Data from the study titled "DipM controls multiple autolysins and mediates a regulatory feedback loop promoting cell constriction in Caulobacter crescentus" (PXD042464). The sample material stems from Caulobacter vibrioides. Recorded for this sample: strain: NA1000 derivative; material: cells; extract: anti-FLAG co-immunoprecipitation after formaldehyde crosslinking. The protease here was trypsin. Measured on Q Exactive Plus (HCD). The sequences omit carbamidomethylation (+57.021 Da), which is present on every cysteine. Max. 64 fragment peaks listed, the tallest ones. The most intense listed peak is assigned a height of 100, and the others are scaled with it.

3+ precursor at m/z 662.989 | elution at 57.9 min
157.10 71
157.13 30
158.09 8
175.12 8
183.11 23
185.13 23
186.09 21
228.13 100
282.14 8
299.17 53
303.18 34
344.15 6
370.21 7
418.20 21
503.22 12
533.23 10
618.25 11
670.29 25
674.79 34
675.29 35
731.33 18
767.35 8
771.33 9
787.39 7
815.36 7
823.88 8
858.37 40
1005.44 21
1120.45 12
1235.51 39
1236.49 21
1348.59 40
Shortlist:
  GVAINALLDDFSTHDDGAR (firm)
Elemental formula: C84H131N25O31
Calculated monoisotopic mass: 1985.9443 Da
Explained intensity: 85%
Bond coverage: 14 of 18
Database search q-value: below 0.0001
Protein: N-acyl-D-glucosamine 2-epimerase (CCNA_03732, A0A0H3CCZ1)
Position in protein: 284-302
Residues the ladder does not order: G1-V2, N5-A6, G17-A18
Peak identities: 175.12 y_1+; 303.18 y_3+; 418.20 y_4+; 533.23 y_5+; 670.29 y_6+; 771.33 y_7+; 858.37 y_8+; 1005.44 y_9+; 503.22 y_9++; 618.25 y_11++; 1348.59 y_12+; 674.79 y_12++; 731.33 y_13++; 823.88 y_15++; 157.10 b_2+; 228.13 b_3+; 158.09 y_1-NH3+; 815.36 y_15-NH3++; 157.13 internal AI-CO; 185.13 internal AI; 186.09 internal NA; 299.17 internal AIN; 344.15 internal LDD; 370.21 internal AINA; 675.29 y_12++ M+1